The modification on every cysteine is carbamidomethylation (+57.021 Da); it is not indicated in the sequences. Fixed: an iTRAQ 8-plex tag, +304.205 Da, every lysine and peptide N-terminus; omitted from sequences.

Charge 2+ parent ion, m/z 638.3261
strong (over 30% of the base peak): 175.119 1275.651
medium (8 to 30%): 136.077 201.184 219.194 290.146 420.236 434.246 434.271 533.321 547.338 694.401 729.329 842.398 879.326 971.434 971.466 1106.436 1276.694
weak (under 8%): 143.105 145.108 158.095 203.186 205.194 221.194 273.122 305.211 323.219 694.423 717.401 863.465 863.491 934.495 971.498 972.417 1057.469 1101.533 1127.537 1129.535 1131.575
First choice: ELFYEDR
Confidence: confident, 99%
PTMs: only the fixed ones; Elemental formula: C51[13C]7H86N13[15N]O18; Precursor error: -5.7 ppm; Matched intensity: 47%; Bonds covered: 5 of 6; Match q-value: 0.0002; Source protein: LIM zinc-binding domain-containing protein (FHL3, A0ABI7Y877); Protein's organism: Felis catus; Observed mass: 1274.638 Da; Order taken from the database: Y4-E5
Fragment ions: 175.12 y1; 290.15 y2; 729.33 y5; 842.40 y6; 547.34 b2; 694.40 b3; 1101.53 b6; 158.10 y1-NH3; 273.12 y2-NH3; 1275.65 p; 136.08 imm. Y; 305.21 tag ion

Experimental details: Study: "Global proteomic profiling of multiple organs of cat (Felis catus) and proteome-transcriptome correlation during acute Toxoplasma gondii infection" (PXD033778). Source species: Felis catus. Recorded for this sample: time: 7 days post-infection. Proteins were digested with trypsin. Note that the instrument was TripleTOF 5600.